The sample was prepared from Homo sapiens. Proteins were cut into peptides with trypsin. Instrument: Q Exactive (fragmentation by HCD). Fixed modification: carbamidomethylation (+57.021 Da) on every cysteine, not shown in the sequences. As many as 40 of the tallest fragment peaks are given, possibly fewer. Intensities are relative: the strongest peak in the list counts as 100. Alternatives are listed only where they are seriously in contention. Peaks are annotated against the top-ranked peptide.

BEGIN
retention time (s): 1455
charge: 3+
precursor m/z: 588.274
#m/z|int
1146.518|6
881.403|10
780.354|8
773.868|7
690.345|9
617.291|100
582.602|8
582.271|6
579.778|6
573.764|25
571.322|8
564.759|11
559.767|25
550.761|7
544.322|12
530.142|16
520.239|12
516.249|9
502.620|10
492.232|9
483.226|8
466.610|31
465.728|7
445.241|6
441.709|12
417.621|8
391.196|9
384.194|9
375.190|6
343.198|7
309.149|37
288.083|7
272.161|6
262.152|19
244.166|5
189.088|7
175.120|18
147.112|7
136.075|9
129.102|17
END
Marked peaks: [(136.075, "imm(Y)"), (175.120, "y1+"), (189.088, "a2+"), (262.152, "y2+"), (309.149, "y5++"), (375.190, "b6-H2O++"), (384.194, "b6++"), (391.196, "y3+"), (441.709, "b7++"), (483.226, "b8-H2O++"), (492.232, "b8++"), (516.249, "y12+++"), (520.239, "y4+"), (564.759, "b9-H2O++"), (573.764, "b9++"), (582.271, "p-H2O+++"), (582.602, "p-NH3+++"), (617.291, "y5+"), (773.868, "y12++"), (780.354, "y6+"), (881.403, "y7+"), (1146.518, "b9+")]
First choice: DTHRKEDTYPEESR
Estimated confidence: secure, 99%
Not ruled out: none in contention
Modifications: none
Calculated mass: 1761.7918 Da
Share of listed intensity explained: 64%
Bonds covered: 9 of 13
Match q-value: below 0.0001
Order not fixed by the main ion series: D1-T2, H3-E6